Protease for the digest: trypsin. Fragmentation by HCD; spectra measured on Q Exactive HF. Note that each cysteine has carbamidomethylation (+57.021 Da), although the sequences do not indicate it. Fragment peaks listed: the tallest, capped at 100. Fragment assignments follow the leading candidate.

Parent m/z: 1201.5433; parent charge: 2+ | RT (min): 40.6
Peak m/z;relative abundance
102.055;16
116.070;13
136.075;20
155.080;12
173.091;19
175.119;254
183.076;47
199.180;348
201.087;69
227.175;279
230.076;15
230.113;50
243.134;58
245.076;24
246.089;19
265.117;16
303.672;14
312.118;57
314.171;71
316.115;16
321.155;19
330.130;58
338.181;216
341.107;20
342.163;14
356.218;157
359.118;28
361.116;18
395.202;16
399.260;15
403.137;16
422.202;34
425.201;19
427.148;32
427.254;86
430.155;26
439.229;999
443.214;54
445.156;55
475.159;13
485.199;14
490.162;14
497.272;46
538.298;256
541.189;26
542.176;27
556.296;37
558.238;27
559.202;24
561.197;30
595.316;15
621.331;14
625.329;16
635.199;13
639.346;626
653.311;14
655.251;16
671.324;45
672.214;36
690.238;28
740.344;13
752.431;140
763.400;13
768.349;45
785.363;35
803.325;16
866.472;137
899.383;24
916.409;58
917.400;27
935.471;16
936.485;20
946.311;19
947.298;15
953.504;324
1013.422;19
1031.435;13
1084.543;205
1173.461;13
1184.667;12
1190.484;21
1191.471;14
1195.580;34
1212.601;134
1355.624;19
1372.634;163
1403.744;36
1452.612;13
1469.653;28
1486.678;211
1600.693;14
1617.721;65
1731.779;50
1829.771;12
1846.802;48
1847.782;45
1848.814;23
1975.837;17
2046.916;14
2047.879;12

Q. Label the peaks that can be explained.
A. y1 +R 175.12, y2 +Y 338.18, y3 +T 439.23, y4 +V 538.30, y5 +T 639.35, y6 +I 752.43, y7 +N 866.47, y8 +S 953.50, y9 +M 1084.54, y10 +Q 1212.60, y11 +C 1372.63, y12 +N 1486.68, y13 +M 1617.72, y15 +DN 1846.80, y16 +E 1975.84, b2 +LI 227.18, b3 +E 356.22, b4 +A 427.25, b5 +E 556.30, b6 +D 671.32, b7 +N 785.36, b8 +M 916.41, b10 +NC 1190.48, y2-NH3 321.16, y3-NH3 422.20, y5-H2O 621.33, y8-NH3 936.49, y10-NH3 1195.58, y12-NH3 1469.65, y13-NH3 1600.69, y15-NH3 1829.77, b6-H2O 653.31, b8-NH3 899.38, b9-NH3 1013.42, b10-NH3 1173.46, b18-NH3 2047.88, a2 199.18, a4 399.26, int(EA-CO) 173.09, int(EA-H2O) 183.08, int(EA) 201.09, int(DN) 230.08, int(IE) 243.13, int(ED) 245.08, int(NM) 246.09, int(TY) 265.12, int(EAE-H2O) 312.12, int(IEA) 314.17, int(AED) 316.12, int(EAE) 330.13, int(EDN-H2O) 341.11, int(EDN) 359.12, int(DNM) 361.12, int(NCQ) 403.14, int(AEDN) 430.16, int(IEAE) 443.21, int(EAED) 445.16, int(DNMN) 475.16, int(EDNM) 490.16, imm. E 102.06, imm. Y 136.08

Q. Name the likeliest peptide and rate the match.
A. LIEAEDNMNCQMSNITVTYR (confidence 99%)

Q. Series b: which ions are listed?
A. b2, b3, b4, b5, b6, b7, b8 and b10.